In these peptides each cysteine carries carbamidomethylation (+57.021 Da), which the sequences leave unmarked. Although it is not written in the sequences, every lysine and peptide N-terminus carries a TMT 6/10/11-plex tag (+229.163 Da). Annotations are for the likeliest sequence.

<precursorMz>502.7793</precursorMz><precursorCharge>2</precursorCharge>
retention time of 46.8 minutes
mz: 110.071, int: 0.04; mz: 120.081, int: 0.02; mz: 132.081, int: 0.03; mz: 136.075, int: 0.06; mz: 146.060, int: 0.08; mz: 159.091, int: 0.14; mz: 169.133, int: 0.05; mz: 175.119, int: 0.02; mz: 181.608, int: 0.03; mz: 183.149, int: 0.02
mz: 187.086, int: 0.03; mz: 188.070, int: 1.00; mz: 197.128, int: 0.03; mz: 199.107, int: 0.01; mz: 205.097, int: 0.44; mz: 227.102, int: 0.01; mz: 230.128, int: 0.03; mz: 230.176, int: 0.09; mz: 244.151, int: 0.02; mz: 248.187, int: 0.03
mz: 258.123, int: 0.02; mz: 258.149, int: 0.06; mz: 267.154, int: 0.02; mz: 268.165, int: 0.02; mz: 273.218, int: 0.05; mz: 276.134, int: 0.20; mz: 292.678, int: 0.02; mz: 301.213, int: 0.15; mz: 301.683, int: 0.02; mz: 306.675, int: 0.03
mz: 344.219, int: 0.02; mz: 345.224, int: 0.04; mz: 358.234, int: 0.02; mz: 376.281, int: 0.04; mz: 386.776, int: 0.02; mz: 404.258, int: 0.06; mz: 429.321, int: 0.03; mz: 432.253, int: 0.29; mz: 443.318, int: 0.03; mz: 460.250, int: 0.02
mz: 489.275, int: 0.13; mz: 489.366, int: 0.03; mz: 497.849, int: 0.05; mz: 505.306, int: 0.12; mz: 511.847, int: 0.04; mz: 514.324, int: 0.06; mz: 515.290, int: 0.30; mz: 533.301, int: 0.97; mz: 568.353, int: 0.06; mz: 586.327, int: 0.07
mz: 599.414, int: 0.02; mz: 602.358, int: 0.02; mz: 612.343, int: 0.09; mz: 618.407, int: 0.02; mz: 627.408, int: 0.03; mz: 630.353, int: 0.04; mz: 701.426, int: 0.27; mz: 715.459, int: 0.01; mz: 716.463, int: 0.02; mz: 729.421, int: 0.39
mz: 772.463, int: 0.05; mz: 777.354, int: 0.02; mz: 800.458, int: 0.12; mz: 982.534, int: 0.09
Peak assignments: Imm-W = 159.091; int. PV-CO = 169.133; y1-H2O = 187.086; int. PV = 197.128; int. TP = 199.107; y1 = 205.097; y2-H2O = 258.123; int. PVA = 268.165; a1 = 273.218; y2 = 276.134; b1 = 301.213; a2 = 404.258; b2 = 432.253; a3 = 505.306; b3-H2O = 515.290; b3 = 533.301; a4 = 602.358; b4-H2O = 612.343; b4 = 630.353; a5 = 701.426; b5 = 729.421; a6 = 772.463; b6 = 800.458
Proposed peptide: AMTPVAW (99%)
PTMs: only the fixed ones
Monoisotopic mass: 1003.5364 Da
Precursor error: +7.6 ppm
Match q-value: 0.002
Organism: Escherichia coli

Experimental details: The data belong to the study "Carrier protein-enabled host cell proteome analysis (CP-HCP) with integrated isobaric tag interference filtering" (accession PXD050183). Derived from Escherichia coli. Experimental condition: strain: DH5-alpha; material: cell lysate digest; medium: LB broth. Digestion: trypsin. Fragmentation was carried out by HCD, with Orbitrap Fusion as the instrument.